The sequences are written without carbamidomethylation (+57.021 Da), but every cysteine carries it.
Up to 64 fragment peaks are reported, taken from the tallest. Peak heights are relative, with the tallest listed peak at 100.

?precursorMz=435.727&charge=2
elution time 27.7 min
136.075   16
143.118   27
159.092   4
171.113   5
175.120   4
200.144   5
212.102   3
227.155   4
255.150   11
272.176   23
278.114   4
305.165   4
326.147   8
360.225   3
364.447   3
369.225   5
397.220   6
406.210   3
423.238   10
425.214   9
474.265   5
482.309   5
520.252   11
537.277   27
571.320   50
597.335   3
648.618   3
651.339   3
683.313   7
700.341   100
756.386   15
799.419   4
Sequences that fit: {"AVYNTFR": "99%"}
Modified residues: none | Calculated monoisotopic mass: 869.4396 Da | Intensity explained: 57% | Backbone bonds with an ion: 5 of 6 | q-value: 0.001 | Protein: RNA binding protein fox-1 homolog (Rbfox3, A6HL63) | Residues: 233-239 | Protein's organism: Rattus norvegicus | Residues whose order the peaks leave open: T5-F6
Explained peaks:
136.08: imm(Y)
143.12: a2
171.11: b2
175.12: y1
278.11: int. YN
305.17: y2-NH3
406.21: y3-NH3
423.24: y3
520.25: y4-NH3
537.28: y4
683.31: y5-NH3
700.34: y5
799.42: y6

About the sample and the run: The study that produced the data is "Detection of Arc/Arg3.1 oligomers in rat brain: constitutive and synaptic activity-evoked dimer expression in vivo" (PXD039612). Sample source (organism): Rattus norvegicus. The study asks whether Arc/Arg3.1 forms oligomers in mammalian brain, using in situ crosslinking, Arc immunoprecipitation and SDS-PAGE. Gel bands matching Arc monomer, dimer or oligomer sizes were excised and analysed by LC-MS/MS to confirm Arc in them. Dentate gyrus tissue after LTP induction in rats was compared with contralateral control tissue by immunoblotting. Digestion was done with trypsin. Data were collected with HCD fragmentation on Orbitrap Exploris 480.